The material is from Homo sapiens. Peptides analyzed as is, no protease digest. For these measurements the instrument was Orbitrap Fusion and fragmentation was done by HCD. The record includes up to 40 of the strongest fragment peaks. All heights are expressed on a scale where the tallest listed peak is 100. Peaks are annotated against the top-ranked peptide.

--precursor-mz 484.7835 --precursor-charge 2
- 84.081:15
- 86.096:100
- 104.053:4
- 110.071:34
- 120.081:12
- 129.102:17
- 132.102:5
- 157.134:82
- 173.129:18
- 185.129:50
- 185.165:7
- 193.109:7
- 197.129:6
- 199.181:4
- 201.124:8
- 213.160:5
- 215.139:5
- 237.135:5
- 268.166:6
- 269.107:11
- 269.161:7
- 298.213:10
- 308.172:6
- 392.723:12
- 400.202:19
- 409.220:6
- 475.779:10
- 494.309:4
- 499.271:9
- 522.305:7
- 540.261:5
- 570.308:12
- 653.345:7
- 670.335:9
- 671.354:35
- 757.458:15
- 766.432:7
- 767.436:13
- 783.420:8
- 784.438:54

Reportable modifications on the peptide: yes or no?
None to report.

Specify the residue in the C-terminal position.
Residue: leucine or isoleucine (L/I).

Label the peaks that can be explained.
L/I immonium 86.096, a2 157.134, y7 784.438, b2 185.129, y6 671.354, H immonium 110.071, y3 400.202, y7^2 392.723, y5 570.308, int HM 269.107, prec-18^2 475.779, b3 298.213, y4 499.271, y7-18 766.432, y6-18 653.345, int TAVH 409.220, int LT-18 197.129, int AVH 308.172, int VH 237.135, y1 132.102, int LT 215.139, M immonium 104.053

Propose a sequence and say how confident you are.
AILTAVHMI (fairly high, 95%)

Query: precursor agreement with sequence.
Calc. m/z 484.7835, error 0.0 ppm.

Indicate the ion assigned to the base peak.
Assignment for m/z 86.096: L/I immonium, i.e. the immonium ion of leucine or isoleucine.

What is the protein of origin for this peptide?
AP-1 complex subunit gamma-like 2 (AP1G2, O75843), residues 158 to 166.